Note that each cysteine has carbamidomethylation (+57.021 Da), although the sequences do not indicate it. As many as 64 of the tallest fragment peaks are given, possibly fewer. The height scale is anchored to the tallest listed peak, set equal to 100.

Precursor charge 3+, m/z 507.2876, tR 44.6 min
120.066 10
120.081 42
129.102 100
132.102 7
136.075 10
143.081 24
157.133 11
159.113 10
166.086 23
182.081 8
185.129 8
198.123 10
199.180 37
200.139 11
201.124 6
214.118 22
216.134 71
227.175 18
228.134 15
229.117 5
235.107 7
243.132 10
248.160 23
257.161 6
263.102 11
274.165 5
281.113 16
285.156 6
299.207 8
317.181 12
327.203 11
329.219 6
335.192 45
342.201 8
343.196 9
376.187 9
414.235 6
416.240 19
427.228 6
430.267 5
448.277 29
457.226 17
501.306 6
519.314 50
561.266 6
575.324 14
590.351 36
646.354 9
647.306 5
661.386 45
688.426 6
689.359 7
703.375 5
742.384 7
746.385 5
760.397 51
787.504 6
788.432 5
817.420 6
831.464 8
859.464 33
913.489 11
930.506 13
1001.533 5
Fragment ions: 120.066 (y1 +T), 248.160 (y2 +K), 335.192 (y3 +S), 448.277 (y4 +I), 519.314 (y5 +A), 590.351 (y6 +A), 661.386 (y7 +A), 200.139 (b2 +AK), 575.324 (b5 +DFL), 646.354 (b6 +A), 703.375 (b7 +G), 760.397 (b8 +G), 859.464 (b9 +V), 930.506 (b10 +A), 1001.533 (b11 +A), 317.181 (y3-H2O), 430.267 (y4-H2O), 501.306 (y5-H2O), 742.384 (b8-H2O), 143.081 (int(AA)), 157.133 (int(LA-CO)), 185.129 (int(LA)), 198.123 (int(SK-H2O)), 201.124 (int(IS)), 214.118 (int(GGV)), 216.134 (int(SK)), 228.134 (int(GVA)), 235.107 (int(DF-CO)), 263.102 (int(DF)), 285.156 (int(AGGV)), 327.203 (int(AAAI)), 329.219 (int(ISK)), 343.196 (int(AAIS)), 376.187 (int(DFL)), 120.081 (immonium F)
Likeliest peptide: AKDFLAGGVAAAISKT
ID confidence: firm
PTMs: none
Theoretical neutral mass: 1518.8406 Da
Intensity explained: 64%
Bonds covered: 12 of 15
Taxon: Homo sapiens
Termini: one end was not made by the enzyme

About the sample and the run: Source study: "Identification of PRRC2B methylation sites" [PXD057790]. Sample origin: Homo sapiens. The sample: strain: HEK 293T; extract: chymotrypsin digest. Digestion was done with chymotrypsin. Fragmentation was carried out by HCD, with Q Exactive as the instrument.